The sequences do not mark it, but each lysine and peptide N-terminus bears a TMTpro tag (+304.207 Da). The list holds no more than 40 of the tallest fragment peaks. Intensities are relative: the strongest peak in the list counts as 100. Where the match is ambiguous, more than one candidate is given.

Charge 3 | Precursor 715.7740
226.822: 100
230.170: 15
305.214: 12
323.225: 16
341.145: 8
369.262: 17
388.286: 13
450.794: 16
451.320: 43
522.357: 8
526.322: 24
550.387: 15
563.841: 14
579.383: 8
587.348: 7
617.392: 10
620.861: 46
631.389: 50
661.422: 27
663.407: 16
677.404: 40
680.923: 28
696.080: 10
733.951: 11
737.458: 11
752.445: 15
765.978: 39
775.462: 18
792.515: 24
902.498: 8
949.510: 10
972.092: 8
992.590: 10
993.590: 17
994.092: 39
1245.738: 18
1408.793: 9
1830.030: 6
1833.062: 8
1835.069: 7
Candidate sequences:
* KYPENILT(+27.99)VK (90%)
PTMs: formylation on T8; Elemental formula: C81[13C]21H168N16[15N]6O26; Mass error: -1.2 ppm; Share of listed intensity explained: 38%; Cleavages seen: 8 of 9; Protein: Putative outer membrane protein (yiaD, Q6MJK7); Organism: Bdellovibrio bacteriovorus; Order taken from the database: P3-E4
Fragment matches: 305.214 -> whole tag, 341.145 -> internal PEN, 369.262 -> b1^2+, 450.794 -> b2^2+, 451.320 -> y1, 550.387 -> y2, 563.841 -> b4^2+, 620.861 -> b5^2+, 661.422 -> y3-H2O, 677.404 -> b6^2+, 733.951 -> b7^2+, 792.515 -> y4, 1245.738 -> y8, 1408.793 -> y9

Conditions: The digesting enzyme was trypsin. Instrument of acquisition: Orbitrap Fusion Lumos.